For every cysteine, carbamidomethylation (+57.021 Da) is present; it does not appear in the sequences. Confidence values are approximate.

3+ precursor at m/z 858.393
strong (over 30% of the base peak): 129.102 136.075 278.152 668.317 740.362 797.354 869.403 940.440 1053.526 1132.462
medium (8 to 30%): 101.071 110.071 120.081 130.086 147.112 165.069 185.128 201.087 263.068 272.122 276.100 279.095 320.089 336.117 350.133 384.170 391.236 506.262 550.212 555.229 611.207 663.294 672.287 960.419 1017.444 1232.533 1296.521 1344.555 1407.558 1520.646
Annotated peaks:
* 147.11 = y1 +K
* 278.15 = y2 +M
* 391.24 = y3 +I
* 506.26 = y4 +D
* 740.36 = y6 +AY
* 869.40 = y7 +E
* 940.44 = y8 +A
* 1053.53 = y9 +I
* 384.17 = b3 +M[Oxidation]VH
* 555.23 = b5 +NG
* 668.32 = b6 +I
* 797.35 = b7 +E
* 960.42 = b8 +Y
* 1017.44 = b9 +G
* 1132.46 = b10 +D
* 1407.56 = b12 +M[Oxidation]Q
* 1520.65 = b13 +L
* 129.10 = y1-H2O
* 130.09 = y1-NH3
* 185.13 = int IA
* 201.09 = int AE
* 263.07 = int DM[Oxidation]
* 272.12 = int AEA
* 276.10 = int M[Oxidation]Q
* 279.10 = int YD
* 320.09 = int GDM[Oxidation]
* 336.12 = int YGD
* 350.13 = int EYG
* 101.07 = imm(Q)
* 110.07 = imm(H)
* 136.08 = imm(Y)
Possible identities:
  M[Oxidation]VHNGIEYGDM[Oxidation]QLIAEAYDIMK - 0.99
Molecular formula: C111H173N27O37S3
Monoisotopic mass: 2572.1648 Da
Explained intensity: 86%
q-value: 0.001
Protein match: 6-phosphogluconate dehydrogenase, decarboxylating (DASC09_037920, A0AAV5QPG0)
Measured neutral mass: 2572.157 Da
Order not fixed by the main ion series: M1-H3, N4-G5, M11-Q12, A17-Y18

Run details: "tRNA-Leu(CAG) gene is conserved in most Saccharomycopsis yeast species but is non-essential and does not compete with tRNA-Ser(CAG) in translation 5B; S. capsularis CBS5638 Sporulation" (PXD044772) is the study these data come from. This sample is of Saccharomycopsis capsularis origin. Proteins were proteolysed with trypsin. Spectra were acquired on Q Exactive. The peak lists were processed by MaxQuant, which moves fragments of known charge to their 1+ m/z.